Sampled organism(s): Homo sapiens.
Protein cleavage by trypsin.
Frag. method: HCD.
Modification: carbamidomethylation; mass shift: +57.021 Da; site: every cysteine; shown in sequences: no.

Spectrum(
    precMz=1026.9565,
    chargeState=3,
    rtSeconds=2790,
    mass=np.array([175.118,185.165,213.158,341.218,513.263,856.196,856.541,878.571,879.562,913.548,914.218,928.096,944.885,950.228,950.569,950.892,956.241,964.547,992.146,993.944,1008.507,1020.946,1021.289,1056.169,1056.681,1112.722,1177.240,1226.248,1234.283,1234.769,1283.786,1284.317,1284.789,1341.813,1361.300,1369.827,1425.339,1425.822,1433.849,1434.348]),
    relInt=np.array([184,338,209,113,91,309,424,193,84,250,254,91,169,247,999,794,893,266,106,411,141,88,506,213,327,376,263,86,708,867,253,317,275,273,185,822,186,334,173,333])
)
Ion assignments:
* 175.118 = y1+
* 185.165 = a2+
* 213.158 = b2+
* 341.218 = b3+
* 513.263 = b5+
* 878.571 = y14++
* 913.548 = y23+++
* 928.096 = y15++
* 956.241 = y24+++
* 992.146 = y16++
* 1020.946 = prec-H2O+++
* 1021.289 = prec-NH3+++
* 1056.169 = y17++
* 1112.722 = y18++
* 1177.240 = y19++
* 1234.283 = y20++
* 1283.786 = y21++
* 1361.300 = y23-NH3++
* 1369.827 = y23++
* 1425.339 = y24-NH3++
* 1433.849 = y24++
* 1434.348 = y24++ M+1
Candidates, best first:
1. VLQGDVNEIQKVKLEILTVKFKKRPR: high
Molecular formula: C140H244N40O37; Calculated mass: 3077.8441 Da; Explained intensity: 50%; Cleavages seen: 11 of 25; Protein: Beta-1,3-galactosyl-O-glycosyl-glycoprotein beta-1,6-N-acetylglucosaminyltransferase (GCNT1, Q02742); Location: 62-87; Species: Homo sapiens; Observed mass: 3077.848 Da; Residues whose order the peaks leave open: V1-L2, G4-D5, K13-P25